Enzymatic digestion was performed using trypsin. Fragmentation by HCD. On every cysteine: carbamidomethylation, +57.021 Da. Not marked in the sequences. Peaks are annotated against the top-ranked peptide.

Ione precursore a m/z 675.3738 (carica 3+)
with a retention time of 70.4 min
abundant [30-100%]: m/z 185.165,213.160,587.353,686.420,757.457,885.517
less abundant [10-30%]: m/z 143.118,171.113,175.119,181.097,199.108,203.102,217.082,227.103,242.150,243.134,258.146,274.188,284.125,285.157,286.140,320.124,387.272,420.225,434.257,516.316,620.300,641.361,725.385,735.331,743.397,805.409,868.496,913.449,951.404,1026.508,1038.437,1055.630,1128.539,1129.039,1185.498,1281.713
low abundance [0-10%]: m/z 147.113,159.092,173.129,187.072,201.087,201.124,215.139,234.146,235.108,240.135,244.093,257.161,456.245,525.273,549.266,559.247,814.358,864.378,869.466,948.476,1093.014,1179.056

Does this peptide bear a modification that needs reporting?
Nope.

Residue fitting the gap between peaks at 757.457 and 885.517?
The peaks are 128.060 apart, matching glutamine (Q) with residue mass 128.059.

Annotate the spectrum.
175.119: y_1+ +R, 274.188: y_2+ +V, 387.272: y_3+ +L, 516.316: y_4+ +E, 587.353: y_5+ +A, 686.420: y_6+ +V, 757.457: y_7+ +A, 885.517: y_8+ +Q, 1055.630: y_10+ +GL, 1281.713: y_12+ +PE, 641.361: y_12++, 213.160: b_2+ +VL, 743.397: b_8+, 1026.508: b_11+ +PEG, 257.161: y_2-NH3+, 868.496: y_8-NH3+, 434.257: y_8-H2O++, 725.385: b_8-H2O+, 185.165: a_2+, 143.118: IG-CO internal, 171.113: IG internal, 187.072: GE internal, 199.108: PE-CO internal, 201.087: AE internal, 215.139: EL-CO internal, 217.082: ES internal, 227.103: PE internal, 242.150: LQ internal, 243.134: EL internal, 244.093: GGE internal, 284.125: PEG internal

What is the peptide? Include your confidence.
{"VLIGGESSPEGLQAVAELVR": "99%"}

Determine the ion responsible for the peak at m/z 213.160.
m/z 213.160, ion b_2+, the first 2 residues (VL), charge 1+.